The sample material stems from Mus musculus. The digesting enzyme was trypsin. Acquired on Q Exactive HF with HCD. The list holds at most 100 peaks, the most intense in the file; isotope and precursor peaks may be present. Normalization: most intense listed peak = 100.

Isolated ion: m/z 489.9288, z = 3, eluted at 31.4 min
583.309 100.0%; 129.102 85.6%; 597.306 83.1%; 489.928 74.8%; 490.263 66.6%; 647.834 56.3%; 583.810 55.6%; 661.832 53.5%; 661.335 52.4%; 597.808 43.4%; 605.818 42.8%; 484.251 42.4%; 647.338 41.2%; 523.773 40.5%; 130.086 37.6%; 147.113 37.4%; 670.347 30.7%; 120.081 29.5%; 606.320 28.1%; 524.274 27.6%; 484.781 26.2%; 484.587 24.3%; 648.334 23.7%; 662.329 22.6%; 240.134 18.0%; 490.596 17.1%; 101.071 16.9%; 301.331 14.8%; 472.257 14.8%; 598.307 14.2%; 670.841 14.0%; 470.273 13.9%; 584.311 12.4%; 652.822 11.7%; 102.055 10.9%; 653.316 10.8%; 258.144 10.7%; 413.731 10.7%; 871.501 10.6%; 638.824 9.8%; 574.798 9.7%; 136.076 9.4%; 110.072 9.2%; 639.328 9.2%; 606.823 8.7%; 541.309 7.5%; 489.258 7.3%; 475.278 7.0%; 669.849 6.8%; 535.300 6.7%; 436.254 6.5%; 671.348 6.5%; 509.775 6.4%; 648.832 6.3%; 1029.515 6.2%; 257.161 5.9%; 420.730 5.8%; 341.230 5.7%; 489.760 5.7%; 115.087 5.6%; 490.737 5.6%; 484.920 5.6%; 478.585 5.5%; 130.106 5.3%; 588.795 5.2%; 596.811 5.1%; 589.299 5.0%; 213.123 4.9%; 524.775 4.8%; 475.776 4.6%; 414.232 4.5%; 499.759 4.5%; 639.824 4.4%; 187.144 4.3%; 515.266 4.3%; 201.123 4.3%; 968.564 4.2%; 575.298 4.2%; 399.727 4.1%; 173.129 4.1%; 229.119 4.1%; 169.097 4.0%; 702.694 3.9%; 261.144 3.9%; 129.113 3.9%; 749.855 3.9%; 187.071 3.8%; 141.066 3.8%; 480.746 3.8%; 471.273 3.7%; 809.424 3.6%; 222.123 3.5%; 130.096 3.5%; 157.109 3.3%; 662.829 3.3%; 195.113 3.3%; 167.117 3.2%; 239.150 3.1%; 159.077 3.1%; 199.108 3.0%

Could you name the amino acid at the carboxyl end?
Lysine, i.e. K.

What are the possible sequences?
RALEAERYGFQK
Chance of being right: 0.99
Also possible: none close

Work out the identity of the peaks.
147.113 [y1], 240.134 [y4^2+], 499.759 [y8^2+], 341.230 [b3], 470.273 [b4], 541.309 [b5], 670.347 [b6], 413.731 [b7^2+], 523.773 [b9^2+], 597.306 [b10^2+], 661.335 [b11^2+], 129.102 [y1-18], 130.086 [y1-17], 257.161 [y2-18], 258.144 [y2-17], 647.338 [y11-18^2+], 809.424 [b7-17], 1029.515 [b9-17], 588.795 [b10-17^2+], 652.822 [b11-17^2+], 129.113 [a1], 484.251 [p-17^3+], 489.928 [p^3+], 101.071 [immonium Q], 102.055 [immonium E], 120.081 [immonium F], 136.076 [immonium Y], 414.232 [b7^2+ M+1], 471.273 [b4 M+1], 484.587 [p-17^3+ M+1], 484.920 [p-17^3+ M+2], 490.263 [p^3+ M+1], 490.596 [p^3+ M+2], 524.274 [b9^2+ M+1], 524.775 [b9^2+ M+2], 589.299 [b10-17^2+ M+1], 597.808 [b10^2+ M+1], 598.307 [b10^2+ M+2], 647.834 [y11-18^2+ M+1], 648.334 [y11-18^2+ M+2], 648.832 [y11-18^2+ M+3], 661.832 [b11^2+ M+1], 662.329 [b11^2+ M+2], 662.829 [b11^2+ M+3], 671.348 [b6 M+1]

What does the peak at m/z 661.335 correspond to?
m/z 661.335 is b11^2+: the first 11 residues (RALEAERYGFQ), charge 2+.

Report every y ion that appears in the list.
y1, y4 and y8.